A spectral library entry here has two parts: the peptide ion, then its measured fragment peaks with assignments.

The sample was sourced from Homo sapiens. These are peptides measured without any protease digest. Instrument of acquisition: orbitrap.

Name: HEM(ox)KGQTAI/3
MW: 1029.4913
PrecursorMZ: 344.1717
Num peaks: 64
72.080 15
74.061 8 Imm-T
84.045 9 Imm-E-H2O
84.081 43 Imm-K-NH3
86.097 100 Imm-L/I
100.076 3
102.056 6 Imm-E
104.071 4
110.072 32 Imm-H
116.071 3
127.087 4
129.103 25
132.102 34 y1
145.097 6
157.134 4
201.124 8
213.124 3
216.054 3
229.119 4
234.451 5
237.997 4
239.114 4 a2
255.784 2
261.789 4
267.110 8 b2
270.791 3
280.857 2
300.050 5
307.166 4
308.190 2
314.137 6
326.133 4
326.175 2
341.654 4
350.168 8
359.173 3
364.166 4 b6²⁺
369.241 2
373.688 5
377.172 2
392.248 5
395.698 2
397.171 6
404.212 3
409.695 2
414.144 2 b3
414.693 3 b7²⁺
414.758 3
418.693 3
427.699 2
431.174 5
432.691 3
434.772 2
436.210 4
587.331 3
616.293 12
719.349 16
727.324 5 b6
783.360 3
800.376 8
810.359 29 b7-H2O
851.518 9
894.554 52
939.578 12
Reliability: very strong, 99%

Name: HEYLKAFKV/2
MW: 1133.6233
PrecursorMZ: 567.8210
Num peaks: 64
84.082 14 Imm-K-NH3
86.097 3 Imm-L/I
110.072 57 Imm-H
120.081 14 Imm-F
129.103 52
138.067 5
147.113 1
189.088 2
217.197 3
219.135 3
221.104 3
229.155 3 y2-NH3
239.115 14 a2
242.188 1 int. LK
246.182 16 y2
249.099 8 b2-H2O
267.109 33 b2
276.172 7 int. FK
347.208 1 int. KAF
362.695 2 b6-H2O²⁺
371.696 1 b6²⁺
393.250 3 y3
398.705 2
412.162 7 b3-H2O
413.707 6
426.234 1
430.173 8 b3
464.288 4 y4
475.306 2 int. KAFK
476.292 5 int. YLKA
509.785 2
515.265 1 a4
543.256 7 b4
560.282 1
587.318 2
592.384 3 y5
595.363 1
605.328 3
623.356 5
671.354 4 b5
705.466 2 y6
714.395 1 a6
724.379 16 b6-H2O
731.392 2
742.398 11 b6
750.405 1
751.450 4
752.417 3
861.470 10
868.534 18 y7
880.492 3
889.461 18 b7
898.498 1
956.502 4
969.439 10
981.535 2
997.575 12 y8
1017.554 49 b8
1020.497 4
1035.564 24
1069.587 14
1098.599 3
1116.632 9
1134.631 100 p
Reliability: very strong, 99%

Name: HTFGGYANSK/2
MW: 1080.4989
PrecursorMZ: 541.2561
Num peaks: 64
84.045 6
84.082 6 Imm-K-NH3
86.097 11
101.072 7
102.055 4
110.072 47 Imm-H
120.081 5 Imm-F
129.102 10 y1-H2O
130.050 2
130.087 3 y1-NH3
136.076 13 Imm-Y
147.113 6 y1
148.061 4
166.098 3
173.093 4
175.120 7
183.112 2
185.093 4
199.071 2
201.123 3
204.049 6
209.139 3
211.120 2 a2
211.144 2
234.145 6 y2
239.114 14 b2
270.144 2
276.166 6
315.166 3
331.160 3 y3-NH3
338.135 4
348.189 4 y3
375.234 3
383.702 5
384.194 8
389.169 6
428.213 3
461.247 2
480.220 4
512.300 6
532.756 8
599.323 5
656.349 32
679.307 3 y7-NH3
696.333 8 y7
706.322 3
707.315 3
716.318 4 b7-H2O
734.326 2 b7
767.384 7
768.405 3
784.414 6
825.431 3
843.396 16 y8
845.484 6
922.493 16
944.431 9
954.427 4
1011.607 2
1045.493 11
1063.501 33
1081.526 100
1105.639 3
1199.679 9
Reliability: very strong, 99%

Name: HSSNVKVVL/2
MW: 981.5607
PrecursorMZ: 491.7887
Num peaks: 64
70.066 12
72.082 51 Imm-V
84.046 3
84.082 24 Imm-K-NH3
86.097 13 Imm-L/I
87.056 3 Imm-N
102.056 6
110.072 59 Imm-H
118.087 3
120.082 3
129.103 48
132.103 6 y1
136.076 12
138.067 4
155.082 4
171.150 17 int. VV-CO
183.150 10
197.104 3 a2
199.144 14 int. VV
200.079 2
217.501 3
225.099 19 b2
228.171 2 int. VK
231.172 24 y2
288.202 3
301.150 3 int. SNV
318.660 3 b6-NH3²⁺
327.173 4 b6²⁺
327.239 2 int. VKV
345.179 9
388.183 4 int. SSNV
390.137 3
401.167 6
426.175 9 b4
435.244 3
458.333 3 y4
497.248 11 a5
507.233 6 b5-H2O
510.307 3
524.258 2
525.243 56 b5
528.317 5
542.268 20
597.337 6
615.346 8
627.383 4
635.327 3 b6-H2O
653.338 25 b6
657.295 3
706.399 5
714.413 7
716.388 17
721.296 6
724.410 28 a7
734.397 95 b7-H2O
752.409 100 b7
754.356 6
805.469 13
818.352 14
823.482 38 a8
833.465 15 b8-H2O
851.475 40 b8
964.564 18
982.569 34 p
Reliability: very strong, 99%